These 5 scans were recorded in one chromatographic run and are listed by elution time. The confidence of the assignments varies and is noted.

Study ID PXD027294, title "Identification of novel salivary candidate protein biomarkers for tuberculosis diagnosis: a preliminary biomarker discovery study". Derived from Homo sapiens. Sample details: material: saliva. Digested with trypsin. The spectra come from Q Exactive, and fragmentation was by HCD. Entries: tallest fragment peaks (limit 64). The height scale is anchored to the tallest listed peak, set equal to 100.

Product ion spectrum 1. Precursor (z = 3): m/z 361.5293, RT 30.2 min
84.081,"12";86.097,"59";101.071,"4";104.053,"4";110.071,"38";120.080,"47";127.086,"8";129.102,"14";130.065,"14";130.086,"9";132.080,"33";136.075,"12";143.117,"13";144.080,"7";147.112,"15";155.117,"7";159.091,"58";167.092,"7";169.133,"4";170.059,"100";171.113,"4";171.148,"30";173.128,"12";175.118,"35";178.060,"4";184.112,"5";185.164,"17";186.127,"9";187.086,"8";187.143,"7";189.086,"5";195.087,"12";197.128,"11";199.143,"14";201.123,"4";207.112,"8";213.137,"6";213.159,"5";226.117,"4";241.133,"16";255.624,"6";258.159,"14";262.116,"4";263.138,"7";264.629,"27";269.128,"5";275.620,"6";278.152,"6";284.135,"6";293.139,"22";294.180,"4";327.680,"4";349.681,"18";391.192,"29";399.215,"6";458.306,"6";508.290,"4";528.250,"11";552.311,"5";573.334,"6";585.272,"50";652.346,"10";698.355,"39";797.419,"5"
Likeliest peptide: WVVLGHSER
Match probability: 0.99
Alternative assignments: none
Protein match: Triosephosphate isomerase (TPI1, P60174)
Protein positions: 91-99
Assigned peaks: 86.097 imm L/I, 110.071 imm H, 143.117 internal LG-CO, 159.091 imm W, 167.092 internal GH-CO, 171.113 internal LG, 171.148 internal VV-CO, 175.118 y1, 185.164 internal VL-CO, 195.087 internal GH, 199.143 internal VV, 213.159 internal VL, 255.624 y4-H2O++, 258.159 a2, 264.629 y4++, 284.135 y5-H2O++, 293.139 y5++, 349.681 y6++, 391.192 y3, 399.215 y7++, 528.250 y4, 585.272 y5, 698.355 y6, 797.419 y7

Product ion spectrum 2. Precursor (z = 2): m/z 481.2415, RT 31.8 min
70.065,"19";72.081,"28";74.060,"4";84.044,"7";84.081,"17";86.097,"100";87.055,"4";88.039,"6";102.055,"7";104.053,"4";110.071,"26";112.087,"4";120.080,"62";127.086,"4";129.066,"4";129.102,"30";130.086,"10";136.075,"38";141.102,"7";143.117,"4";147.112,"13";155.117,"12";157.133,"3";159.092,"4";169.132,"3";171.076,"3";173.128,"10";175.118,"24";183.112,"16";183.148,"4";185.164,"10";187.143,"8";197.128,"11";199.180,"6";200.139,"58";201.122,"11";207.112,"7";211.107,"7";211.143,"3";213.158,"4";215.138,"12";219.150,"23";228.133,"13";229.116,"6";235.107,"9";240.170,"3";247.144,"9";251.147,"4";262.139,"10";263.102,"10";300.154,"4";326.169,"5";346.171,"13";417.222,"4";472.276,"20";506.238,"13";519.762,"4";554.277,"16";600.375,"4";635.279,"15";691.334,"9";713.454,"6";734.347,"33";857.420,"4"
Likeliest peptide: NIVEAMER
Match probability: 0.95
Alternative assignments: none
Protein match: Peptidyl-prolyl cis-trans isomerase A (PPIA, P62937)
Protein positions: 137-144
Assigned peaks: 72.081 imm V, 84.044 imm E-H2O, 86.097 imm L/I, 87.055 a1, 102.055 imm E, 104.053 imm M, 112.087 imm R-NH3, 175.118 y1, 200.139 a2, 211.107 b2-NH3, 228.133 b2, 300.154 internal VEA, 506.238 y4, 635.279 y5, 734.347 y6

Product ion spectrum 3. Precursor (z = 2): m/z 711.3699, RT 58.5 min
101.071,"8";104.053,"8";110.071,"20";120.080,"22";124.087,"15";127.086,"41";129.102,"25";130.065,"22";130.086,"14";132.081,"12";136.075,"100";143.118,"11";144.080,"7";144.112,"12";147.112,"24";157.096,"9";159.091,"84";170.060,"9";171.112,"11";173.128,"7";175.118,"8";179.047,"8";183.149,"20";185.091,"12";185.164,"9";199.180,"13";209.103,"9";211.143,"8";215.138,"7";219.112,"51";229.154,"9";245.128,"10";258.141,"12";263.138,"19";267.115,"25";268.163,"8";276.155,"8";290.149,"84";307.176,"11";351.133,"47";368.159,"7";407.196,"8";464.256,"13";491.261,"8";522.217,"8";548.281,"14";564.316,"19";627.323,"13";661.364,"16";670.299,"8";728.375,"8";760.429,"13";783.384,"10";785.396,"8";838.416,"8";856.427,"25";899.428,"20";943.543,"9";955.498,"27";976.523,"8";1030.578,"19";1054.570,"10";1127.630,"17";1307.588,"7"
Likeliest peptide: YMPSEEINLVVK
Match probability: 0.85
Alternative assignments: none
Protein match: Alpha-2-macroglobulin-like protein 1 (A2ML1, A8K2U0)
Protein positions: 1256-1267
Assigned peaks: 104.053 imm M, 129.102 y1-H2O, 130.086 y1-NH3, 136.075 imm Y, 147.112 y1, 229.154 y2-NH3, 267.115 a2, 564.316 y10++, 670.299 internal PSEEIN, 943.543 y8, 1030.578 y9, 1127.630 y10

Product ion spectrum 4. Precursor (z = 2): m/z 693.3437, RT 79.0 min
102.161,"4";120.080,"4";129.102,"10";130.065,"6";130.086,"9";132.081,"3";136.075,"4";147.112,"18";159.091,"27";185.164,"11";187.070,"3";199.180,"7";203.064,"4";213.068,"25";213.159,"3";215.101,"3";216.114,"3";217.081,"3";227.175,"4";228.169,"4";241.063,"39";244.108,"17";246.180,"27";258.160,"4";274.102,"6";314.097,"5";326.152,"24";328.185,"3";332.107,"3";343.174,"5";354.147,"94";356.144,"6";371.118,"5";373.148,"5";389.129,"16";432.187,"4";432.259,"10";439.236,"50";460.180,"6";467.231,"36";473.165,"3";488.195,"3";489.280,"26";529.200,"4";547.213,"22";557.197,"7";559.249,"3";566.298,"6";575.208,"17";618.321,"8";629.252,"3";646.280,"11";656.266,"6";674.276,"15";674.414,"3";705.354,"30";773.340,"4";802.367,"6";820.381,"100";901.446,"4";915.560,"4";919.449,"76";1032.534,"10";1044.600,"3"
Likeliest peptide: C(+39.99)PLLVDSEGWVK
Match probability: 0.75
Alternative assignments: none
Assigned peaks: 129.102 y1-H2O, 130.086 y1-NH3, 147.112 y1, 159.091 imm W, 185.164 internal LV-CO, 187.070 internal EG, 199.180 internal LL-CO, 203.064 internal DS, 213.068 a2, 213.159 internal LV, 215.101 internal VD, 216.114 internal GW-CO, 217.081 internal SE, 227.175 internal LL, 228.169 y2-H2O, 241.063 b2, 244.108 internal GW, 246.180 y2, 274.102 internal SEG, 314.097 internal DSE-H2O, 326.152 a3, 328.185 internal LVD, 332.107 internal DSE, 343.174 internal GWV, 354.147 b3, 373.148 internal EGW, 389.129 internal DSEG, 432.259 y3, 439.236 a4, 460.180 internal SEGW, 467.231 b4, 489.280 y4, 566.298 b5, 618.321 y5, 705.354 y6, 802.367 y7-H2O, 820.381 y7, 901.446 y8-H2O, 919.449 y8, 1032.534 y9

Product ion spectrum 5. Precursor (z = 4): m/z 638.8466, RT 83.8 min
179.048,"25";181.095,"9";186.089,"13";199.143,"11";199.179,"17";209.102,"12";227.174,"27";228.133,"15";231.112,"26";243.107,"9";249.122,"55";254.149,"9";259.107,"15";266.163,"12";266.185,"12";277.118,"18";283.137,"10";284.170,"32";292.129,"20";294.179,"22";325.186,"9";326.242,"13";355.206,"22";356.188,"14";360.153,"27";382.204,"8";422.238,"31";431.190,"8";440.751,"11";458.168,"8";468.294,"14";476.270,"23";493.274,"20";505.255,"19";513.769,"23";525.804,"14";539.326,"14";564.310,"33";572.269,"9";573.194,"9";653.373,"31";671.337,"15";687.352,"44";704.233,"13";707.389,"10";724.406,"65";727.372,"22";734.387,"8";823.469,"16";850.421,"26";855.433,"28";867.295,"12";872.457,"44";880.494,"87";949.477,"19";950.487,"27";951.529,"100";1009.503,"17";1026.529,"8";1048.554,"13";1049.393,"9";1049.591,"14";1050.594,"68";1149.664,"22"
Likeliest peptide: EFTPPVQAAYQK(+43.01)VVAGVANALAHK
Match probability: 0.80
Alternative assignments: none
Assigned peaks: 199.143 internal VV, 209.102 internal AH, 228.133 internal VQ, 249.122 a2, 259.107 b2-H2O, 277.118 b2, 284.170 y2, 292.129 internal YQ, 294.179 internal PPV, 325.186 internal PVQ, 355.206 y3, 356.188 internal VANA, 360.153 b3-H2O, 422.238 internal PPVQ, 440.751 y9++, 468.294 y4, 476.270 y10++, 493.274 internal PPVQA, 525.804 y11++, 539.326 y5, 564.310 internal PPVQAA, 572.269 b5, 653.373 y6, 671.337 b6, 707.389 y7-NH3, 724.406 y7, 823.469 y8, 880.494 y9, 950.487 b18++, 951.529 y10, 1050.594 y11, 1149.664 y12